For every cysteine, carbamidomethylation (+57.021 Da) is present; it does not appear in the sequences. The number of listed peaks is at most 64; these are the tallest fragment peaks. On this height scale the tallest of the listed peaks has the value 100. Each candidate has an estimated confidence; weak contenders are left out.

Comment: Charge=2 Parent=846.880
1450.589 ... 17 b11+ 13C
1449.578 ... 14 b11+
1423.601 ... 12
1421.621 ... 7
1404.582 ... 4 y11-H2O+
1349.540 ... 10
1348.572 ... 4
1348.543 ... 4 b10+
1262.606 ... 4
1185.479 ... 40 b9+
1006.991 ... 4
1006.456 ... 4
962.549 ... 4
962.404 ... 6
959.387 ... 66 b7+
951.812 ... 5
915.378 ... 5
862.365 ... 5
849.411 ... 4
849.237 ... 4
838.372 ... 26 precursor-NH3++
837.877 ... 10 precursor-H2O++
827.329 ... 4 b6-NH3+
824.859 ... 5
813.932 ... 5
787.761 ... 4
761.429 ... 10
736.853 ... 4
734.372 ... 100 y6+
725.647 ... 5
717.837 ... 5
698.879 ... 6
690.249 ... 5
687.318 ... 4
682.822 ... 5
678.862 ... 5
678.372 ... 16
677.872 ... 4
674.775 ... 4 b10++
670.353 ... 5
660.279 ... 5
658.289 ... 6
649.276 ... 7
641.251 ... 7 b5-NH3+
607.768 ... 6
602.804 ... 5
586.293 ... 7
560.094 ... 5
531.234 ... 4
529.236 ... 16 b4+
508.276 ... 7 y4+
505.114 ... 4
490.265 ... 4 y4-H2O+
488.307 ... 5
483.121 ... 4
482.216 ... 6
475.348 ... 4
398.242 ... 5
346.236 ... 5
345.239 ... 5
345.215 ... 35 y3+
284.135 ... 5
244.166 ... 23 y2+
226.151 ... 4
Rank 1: NREEEWDPEYTPK
Conf.: 0.99
Lower-ranked matches: none close
Molecular formula: C74H105N19O27 | Theoretical neutral mass: 1691.7427 Da | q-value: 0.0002 | Source protein: Thyroid hormone receptor-associated protein 3 (THRAP3, Q9Y2W1) | Position in protein: 864-876 | Measured neutral mass: 1691.745 Da | Stretches of unproven order: N1-E4, E5-D7, P8-E9, P12-K13

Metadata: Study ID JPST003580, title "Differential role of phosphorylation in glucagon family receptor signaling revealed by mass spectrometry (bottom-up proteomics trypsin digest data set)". Sample species: Homo sapiens. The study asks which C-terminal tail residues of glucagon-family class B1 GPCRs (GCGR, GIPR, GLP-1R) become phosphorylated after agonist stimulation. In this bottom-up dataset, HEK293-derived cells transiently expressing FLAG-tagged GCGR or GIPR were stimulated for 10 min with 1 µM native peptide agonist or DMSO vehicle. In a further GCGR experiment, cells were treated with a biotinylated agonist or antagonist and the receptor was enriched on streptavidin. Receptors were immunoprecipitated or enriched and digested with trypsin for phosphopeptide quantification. Sample details: strain: FreeStyle 293-F; material: cells; treatment: glucagon (1-29); dose: 1 µM; time: 10 min. Proteins were subjected to digestion with trypsin.